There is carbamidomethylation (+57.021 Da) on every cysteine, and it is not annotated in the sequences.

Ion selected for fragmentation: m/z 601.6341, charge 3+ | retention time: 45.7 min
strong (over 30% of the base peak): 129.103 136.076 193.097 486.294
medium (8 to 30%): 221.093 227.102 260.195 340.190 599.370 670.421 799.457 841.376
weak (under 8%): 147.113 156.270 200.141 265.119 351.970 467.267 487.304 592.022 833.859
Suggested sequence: GYEAKEYYEALPELK (99%)
PTMs: none
Monoisotopic mass: 1801.8774 Da
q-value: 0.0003
Protein: Glycogen phosphorylase, liver form (Pygl, P09811)
Position in protein: 726-740
Taxon: Rattus norvegicus
Precursor neutral mass: 1801.880 Da
Order taken from the database: G1-Y2, E3-Y7, P12-E13
Fragment matches: 147.113: y1; 260.195: y2; 486.294: y4; 599.370: y5; 670.421: y6; 799.457: y7; 221.093: b2; 841.376: b7; 129.103: y1-H2O; 193.097: a2; 200.141: int(AK); 227.102: int(PE); 340.190: int(LPE); 136.076: Imm-Y

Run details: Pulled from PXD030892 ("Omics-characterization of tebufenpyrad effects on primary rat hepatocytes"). The sample derives from Rattus norvegicus. Recorded for this sample: treatment: vehicle (DMSO); dose: 0 µM (1% DMSO); time: 24 h. The proteins underwent trypsin digestion. The measurements were made on Q Exactive.